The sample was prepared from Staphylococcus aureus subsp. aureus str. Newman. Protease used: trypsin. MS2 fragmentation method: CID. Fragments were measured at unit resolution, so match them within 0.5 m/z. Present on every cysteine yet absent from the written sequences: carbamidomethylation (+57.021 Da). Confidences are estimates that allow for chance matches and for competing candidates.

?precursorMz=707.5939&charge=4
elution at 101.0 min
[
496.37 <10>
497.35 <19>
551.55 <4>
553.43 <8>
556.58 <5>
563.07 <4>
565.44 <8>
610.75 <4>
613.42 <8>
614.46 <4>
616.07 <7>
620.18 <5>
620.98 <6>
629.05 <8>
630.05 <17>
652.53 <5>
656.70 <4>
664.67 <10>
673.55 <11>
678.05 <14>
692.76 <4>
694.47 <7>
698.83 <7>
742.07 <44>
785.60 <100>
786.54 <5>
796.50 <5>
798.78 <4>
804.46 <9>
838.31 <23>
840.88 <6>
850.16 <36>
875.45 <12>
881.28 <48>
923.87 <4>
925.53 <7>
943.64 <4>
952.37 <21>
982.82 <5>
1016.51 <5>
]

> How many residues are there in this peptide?
It contains 25 residues.

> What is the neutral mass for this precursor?
2826.346 Da, calculated as (m/z − 1.00728) × 4.

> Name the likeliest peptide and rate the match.
GEETNR(+10.01)VEGFESGADDYIVK(+8.01)PFSPR(+10.01), 0.99

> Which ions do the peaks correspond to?
y5 (613.42), y13^2+ (742.07), y14^2+ (785.60), y15^2+ (850.16), y17^2+ (952.37), y18^2+ (1016.51), y21^3+ (804.46), y22^3+ (838.31), y23^3+ (881.28), b7 (796.50), b10^2+ (565.44), b11^2+ (630.05), b12^2+ (673.55), y11^2+ or y18^3+ (678.05), y5 isotope (614.46)

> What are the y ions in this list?
y5, y13, y14, y15, y17, y18, y21, y22 and y23.

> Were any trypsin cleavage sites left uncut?
No missed cleavages.

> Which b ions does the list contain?
b7, b10, b11 and b12.

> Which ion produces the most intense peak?
That's y14^2+ at m/z 785.60, in other words the last 14 residues (SGADDYIVKPFSPR), charge 2+.